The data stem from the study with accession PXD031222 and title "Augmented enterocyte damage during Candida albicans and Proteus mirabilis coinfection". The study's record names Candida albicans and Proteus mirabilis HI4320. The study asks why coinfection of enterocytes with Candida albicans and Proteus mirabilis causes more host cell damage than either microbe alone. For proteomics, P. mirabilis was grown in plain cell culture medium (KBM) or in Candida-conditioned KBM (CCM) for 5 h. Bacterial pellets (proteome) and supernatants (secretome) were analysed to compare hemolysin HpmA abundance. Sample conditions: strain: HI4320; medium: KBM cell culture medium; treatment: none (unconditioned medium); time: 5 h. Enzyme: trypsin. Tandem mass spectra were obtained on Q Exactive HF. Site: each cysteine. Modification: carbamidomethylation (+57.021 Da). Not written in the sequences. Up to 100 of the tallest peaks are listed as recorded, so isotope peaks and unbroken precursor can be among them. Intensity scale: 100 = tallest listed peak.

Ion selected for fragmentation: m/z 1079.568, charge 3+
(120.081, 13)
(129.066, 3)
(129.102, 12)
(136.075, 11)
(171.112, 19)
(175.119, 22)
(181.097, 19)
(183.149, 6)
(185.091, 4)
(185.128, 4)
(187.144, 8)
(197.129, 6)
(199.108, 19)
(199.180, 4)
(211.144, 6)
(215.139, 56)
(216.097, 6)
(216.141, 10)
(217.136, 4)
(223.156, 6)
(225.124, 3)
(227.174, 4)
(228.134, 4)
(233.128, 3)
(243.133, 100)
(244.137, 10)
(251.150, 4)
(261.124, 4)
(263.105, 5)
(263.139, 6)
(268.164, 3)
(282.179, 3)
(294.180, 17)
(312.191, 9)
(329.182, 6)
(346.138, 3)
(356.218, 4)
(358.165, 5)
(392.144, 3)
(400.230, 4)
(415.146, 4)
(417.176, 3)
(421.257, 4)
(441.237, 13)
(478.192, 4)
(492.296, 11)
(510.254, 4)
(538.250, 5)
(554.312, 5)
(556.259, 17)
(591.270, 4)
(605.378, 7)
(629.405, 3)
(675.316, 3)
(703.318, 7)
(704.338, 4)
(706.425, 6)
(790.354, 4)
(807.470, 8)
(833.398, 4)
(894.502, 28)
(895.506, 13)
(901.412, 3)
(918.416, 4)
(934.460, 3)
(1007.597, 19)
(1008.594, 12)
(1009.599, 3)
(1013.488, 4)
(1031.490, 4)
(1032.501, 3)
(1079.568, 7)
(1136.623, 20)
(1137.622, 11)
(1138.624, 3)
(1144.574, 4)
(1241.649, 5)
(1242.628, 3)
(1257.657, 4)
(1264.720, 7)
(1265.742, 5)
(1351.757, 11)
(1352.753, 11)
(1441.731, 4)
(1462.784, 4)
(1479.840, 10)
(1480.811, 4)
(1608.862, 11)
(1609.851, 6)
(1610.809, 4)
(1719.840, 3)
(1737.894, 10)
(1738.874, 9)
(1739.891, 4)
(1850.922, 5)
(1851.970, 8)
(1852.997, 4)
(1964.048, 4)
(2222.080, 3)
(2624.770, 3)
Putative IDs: {"LEIPTLEDFSQLLEEQSKEISTTIAFVR": "99%"}
Molecular formula: C145H234N34O49 | Calculated monoisotopic mass: 3235.6864 Da | Backbone bonds with an ion: 18 of 27 | Source protein: Pyruvate dehydrogenase E1 component (aceE, B4F0Y8) | Protein positions: 475-502 | Precursor neutral mass: 3235.682 Da
Explained peaks: y1+ at 175.119, y3+ at 421.257, y4+ at 492.296, y5+ at 605.378, y6+ at 706.425, y7+ at 807.470, y8+ at 894.502, y9+ at 1007.597, y10+ at 1136.623, y11+ at 1264.720, y12+ at 1351.757, y13+ at 1479.840, y14+ at 1608.862, y15+ at 1737.894, y17+ at 1964.048, b2+ at 243.133, b3+ at 356.218, b5+ at 554.312, y13-NH3+ at 1462.784, b2-H2O+ at 225.124, b14-H2O+ at 1610.809, a2+ at 215.139, precursor+++ at 1079.568, int PT-CO at 171.112, int PT-H2O at 181.097, int IP-CO at 183.149, int IA at 185.128, int PT at 199.108, int LL-CO at 199.180, int IP at 211.144, int SQ at 216.097, int LL at 227.174, int DF at 263.105, int IPT-H2O at 294.180, int IPT at 312.191, int SQL at 329.182, int EDF at 392.144, int EIPT at 441.237, int DFSQ at 478.192, int PTLED at 556.259, immonium F at 120.081, a2+ M+1 at 216.141, b2+ M+1 at 244.137, y8+ M+1 at 895.506, y9+ M+1 at 1008.594, y9+ M+2 at 1009.599, y10+ M+1 at 1137.622, y10+ M+2 at 1138.624, y12+ M+1 at 1352.753